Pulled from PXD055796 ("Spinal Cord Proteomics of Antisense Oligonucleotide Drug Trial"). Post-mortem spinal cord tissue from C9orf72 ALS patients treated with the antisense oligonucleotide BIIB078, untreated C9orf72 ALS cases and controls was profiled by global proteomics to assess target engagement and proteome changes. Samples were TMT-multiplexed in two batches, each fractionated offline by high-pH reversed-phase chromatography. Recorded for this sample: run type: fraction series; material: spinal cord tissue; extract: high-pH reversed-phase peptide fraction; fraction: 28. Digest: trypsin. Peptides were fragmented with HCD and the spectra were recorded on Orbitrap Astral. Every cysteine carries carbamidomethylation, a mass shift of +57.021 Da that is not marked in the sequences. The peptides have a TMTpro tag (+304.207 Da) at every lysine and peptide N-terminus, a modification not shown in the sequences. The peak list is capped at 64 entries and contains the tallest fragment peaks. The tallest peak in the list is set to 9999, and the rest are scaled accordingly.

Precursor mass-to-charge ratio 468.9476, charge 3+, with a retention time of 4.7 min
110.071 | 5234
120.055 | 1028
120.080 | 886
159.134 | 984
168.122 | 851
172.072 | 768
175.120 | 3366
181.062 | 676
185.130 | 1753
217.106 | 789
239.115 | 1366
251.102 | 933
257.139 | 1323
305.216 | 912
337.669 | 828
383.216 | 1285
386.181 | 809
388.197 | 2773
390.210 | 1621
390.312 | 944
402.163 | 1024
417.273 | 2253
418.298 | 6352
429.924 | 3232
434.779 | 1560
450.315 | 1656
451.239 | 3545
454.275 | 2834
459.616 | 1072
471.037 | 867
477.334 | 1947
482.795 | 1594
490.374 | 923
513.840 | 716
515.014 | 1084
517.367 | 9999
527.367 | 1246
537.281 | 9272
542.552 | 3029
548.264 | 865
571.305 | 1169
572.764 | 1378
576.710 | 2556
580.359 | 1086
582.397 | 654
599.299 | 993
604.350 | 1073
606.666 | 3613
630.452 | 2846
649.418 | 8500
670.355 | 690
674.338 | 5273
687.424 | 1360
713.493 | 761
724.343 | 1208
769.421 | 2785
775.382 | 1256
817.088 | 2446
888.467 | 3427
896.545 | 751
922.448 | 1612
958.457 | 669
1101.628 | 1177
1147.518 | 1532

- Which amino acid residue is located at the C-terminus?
  The residue is arginine (R).

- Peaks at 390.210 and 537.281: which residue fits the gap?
  They sit 147.071 apart, and that matches phenylalanine (F) (residue mass 147.068).

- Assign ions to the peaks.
  y1 +R: 175.120
y3 +SQ: 390.210
y4 +F: 537.281
y5 +H: 674.338
y5 2+: 337.669
y6 +T: 775.382
y6 2+: 388.197
y7 +L: 888.467
b1 +L: 418.298
b2 +V: 517.367
b3 +L: 630.452
b5 2+ +TH: 434.779
b4-H2O: 713.493
internal-TH: 239.115
internal-THF: 386.181
imm H: 110.071
imm F: 120.080
tag ion: 305.216

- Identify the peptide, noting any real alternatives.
  #1 LVLTHFSQR - very high, 99%

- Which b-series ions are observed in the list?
  b1, b2, b3 and b5.

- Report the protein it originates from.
  Zinc phosphodiesterase ELAC protein 1 (ELAC1, Q9H777), residues 309 to 317.

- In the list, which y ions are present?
  y1, y3, y4, y5, y6 and y7.